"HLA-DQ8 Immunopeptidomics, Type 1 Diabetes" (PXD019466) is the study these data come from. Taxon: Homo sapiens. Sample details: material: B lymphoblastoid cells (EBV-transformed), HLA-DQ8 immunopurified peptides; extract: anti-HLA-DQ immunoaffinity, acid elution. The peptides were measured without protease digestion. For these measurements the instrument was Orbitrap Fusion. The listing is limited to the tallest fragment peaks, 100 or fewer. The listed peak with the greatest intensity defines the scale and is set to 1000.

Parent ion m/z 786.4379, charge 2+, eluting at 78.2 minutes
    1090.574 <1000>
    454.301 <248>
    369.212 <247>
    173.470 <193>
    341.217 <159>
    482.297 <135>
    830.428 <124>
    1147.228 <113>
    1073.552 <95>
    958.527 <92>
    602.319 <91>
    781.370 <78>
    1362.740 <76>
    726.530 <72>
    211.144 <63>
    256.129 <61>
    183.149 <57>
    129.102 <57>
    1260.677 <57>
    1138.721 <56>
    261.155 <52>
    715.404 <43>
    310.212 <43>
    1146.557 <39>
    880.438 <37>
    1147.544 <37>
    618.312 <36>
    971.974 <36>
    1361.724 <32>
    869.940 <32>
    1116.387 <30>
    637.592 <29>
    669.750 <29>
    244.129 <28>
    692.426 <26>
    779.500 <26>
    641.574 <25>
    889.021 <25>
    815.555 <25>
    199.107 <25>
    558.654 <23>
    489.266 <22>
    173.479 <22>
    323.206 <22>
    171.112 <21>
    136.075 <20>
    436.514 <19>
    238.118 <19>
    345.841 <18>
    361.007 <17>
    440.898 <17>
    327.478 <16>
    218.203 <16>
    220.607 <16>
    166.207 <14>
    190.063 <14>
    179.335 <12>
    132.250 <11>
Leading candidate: LPTGIPIVYELDKN
Confidence: high, 99%
Mods: none | Monoisotopic mass: 1570.8607 Da | Matched intensity: 67% | Bonds covered: 9 of 13 | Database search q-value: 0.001 | Measured neutral mass: 1570.861 Da
Peak identities:
- 136.08: imm Y
- 171.11: int GI
- 183.15: a2
- 199.11: int PT
- 211.14: b2
- 238.12: int PTG-H2O
- 244.13: y2-NH3
- 256.13: int PTG
- 261.16: y2
- 310.21: int PIV
- 341.22: a4
- 369.21: b4
- 454.30: a5
- 482.30: b5
- 489.27: y4
- 602.32: int PIVYE
- 618.31: y5
- 692.43: b7
- 715.40: int PIVYEL
- 781.37: y6
- 880.44: y7
- 1073.55: y9-NH3
- 1090.57: y9
- 1260.68: y11
- 1361.72: y12